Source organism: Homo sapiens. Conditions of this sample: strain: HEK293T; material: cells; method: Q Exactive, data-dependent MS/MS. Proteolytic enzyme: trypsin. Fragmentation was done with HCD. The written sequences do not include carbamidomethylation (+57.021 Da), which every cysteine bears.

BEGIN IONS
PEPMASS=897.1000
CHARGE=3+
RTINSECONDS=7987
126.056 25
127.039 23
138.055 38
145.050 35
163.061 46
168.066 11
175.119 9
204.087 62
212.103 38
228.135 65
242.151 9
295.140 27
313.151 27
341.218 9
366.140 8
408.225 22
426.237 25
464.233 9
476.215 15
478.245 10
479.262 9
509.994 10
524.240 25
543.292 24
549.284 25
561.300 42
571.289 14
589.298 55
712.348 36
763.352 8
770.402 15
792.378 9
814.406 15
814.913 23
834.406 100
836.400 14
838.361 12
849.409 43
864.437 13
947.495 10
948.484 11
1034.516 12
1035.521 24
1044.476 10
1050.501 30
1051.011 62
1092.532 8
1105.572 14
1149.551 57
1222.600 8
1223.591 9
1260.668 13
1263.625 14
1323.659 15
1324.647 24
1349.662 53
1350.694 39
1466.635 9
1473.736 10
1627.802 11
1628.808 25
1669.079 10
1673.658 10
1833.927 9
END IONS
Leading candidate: LPNTYPNSSSPGPGGLGGSVHYATMAR at M+1
Match confidence: fairly confident, 85%
Close rivals: LPNTYPN(deam)SSSPGPGGLGGSVHYATMAR - doubtful, 5%
Modified residues: none
Formula: C116H178N34O38S
Calculated monoisotopic mass: 2687.2762 Da
Matched intensity: 47%
Backbone bonds with an ion: 13 of 26
Protein's organism: Homo sapiens
Measured neutral mass: 2688.278 Da (M+1 peak)
Order not shown by the fragments: L1-T4, P6-S10, P11-G12, P13-L16, T24-A26
Peaks accounted for for the leading candidate:
| m/z | ion |
|---|---|
| 175.119 | y1 |
| 212.103 | internal GPG |
| 228.135 | internal GGL |
| 295.140 | internal PNT-H2O |
| 313.151 | internal PNT |
| 408.225 | b4-H2O |
| 426.237 | b4 |
| 476.215 | internal PNTY |
| 478.245 | y4 |
| 479.262 | internal PGPGGL |
| 549.284 | y5 |
| 571.289 | b5-H2O |
| 589.298 | b5 |
| 712.348 | y6 |
| 814.406 | y17++ |
| 814.913 | y17++ isotope |
| 849.409 | y7 |
| 948.484 | y8 |
| 1035.521 | y9 |
| 1044.476 | b10-NH3 |
| 1050.501 | y22++ |
| 1051.011 | y22++ isotope |
| 1092.532 | y10 |
| 1149.551 | y11 |
| 1473.736 | y15 |
| 1627.802 | y17 |
| 1628.808 | y17 isotope |